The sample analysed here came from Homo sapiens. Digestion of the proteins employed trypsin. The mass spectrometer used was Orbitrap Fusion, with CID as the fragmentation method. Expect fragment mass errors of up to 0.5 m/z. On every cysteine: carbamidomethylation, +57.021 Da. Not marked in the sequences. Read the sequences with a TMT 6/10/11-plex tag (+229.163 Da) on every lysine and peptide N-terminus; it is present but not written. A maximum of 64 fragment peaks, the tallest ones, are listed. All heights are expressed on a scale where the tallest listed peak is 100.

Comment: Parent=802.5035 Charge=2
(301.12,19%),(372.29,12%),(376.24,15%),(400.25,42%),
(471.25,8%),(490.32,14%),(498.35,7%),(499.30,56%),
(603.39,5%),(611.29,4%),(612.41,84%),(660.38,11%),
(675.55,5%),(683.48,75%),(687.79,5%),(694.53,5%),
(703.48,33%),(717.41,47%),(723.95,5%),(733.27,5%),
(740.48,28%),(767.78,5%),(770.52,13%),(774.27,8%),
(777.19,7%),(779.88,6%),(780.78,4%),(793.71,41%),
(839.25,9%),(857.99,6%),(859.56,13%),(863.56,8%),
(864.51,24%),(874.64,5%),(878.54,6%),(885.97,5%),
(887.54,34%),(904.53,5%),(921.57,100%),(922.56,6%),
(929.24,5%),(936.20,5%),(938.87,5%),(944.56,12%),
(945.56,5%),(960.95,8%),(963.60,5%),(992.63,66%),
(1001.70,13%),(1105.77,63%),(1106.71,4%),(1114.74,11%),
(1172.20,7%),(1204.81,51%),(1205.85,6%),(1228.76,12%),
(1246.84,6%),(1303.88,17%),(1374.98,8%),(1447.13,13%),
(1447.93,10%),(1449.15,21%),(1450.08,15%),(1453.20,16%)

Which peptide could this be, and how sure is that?
#1 AVVLAGFGGLNK (confident, 99%)

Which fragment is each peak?
301.12 = b1, 372.29 = a2, 376.24 = y1, 400.25 = b2, 471.25 = a3, 490.32 = y2, 499.30 = b3, 603.39 = y3, 612.41 = b4, 660.38 = y4, 683.48 = b5, 717.41 = y5, 740.48 = b6, 793.71 = p-H2O 2+, 859.56 = a7, 864.51 = y6, 887.54 = b7, 904.53 = y7-NH3, 921.57 = y7, 922.56 = y7 isotope, 944.56 = b8, 945.56 = b8 isotope, 992.63 = y8, 1001.70 = b9, 1105.77 = y9, 1106.71 = y9 isotope, 1114.74 = b10, 1204.81 = y10, 1205.85 = y10 isotope, 1228.76 = b11, 1303.88 = y11

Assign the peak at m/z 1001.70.
The m/z 1001.70 peak is b9, meaning the first 9 residues (AVVLAGFGG), charge 1+.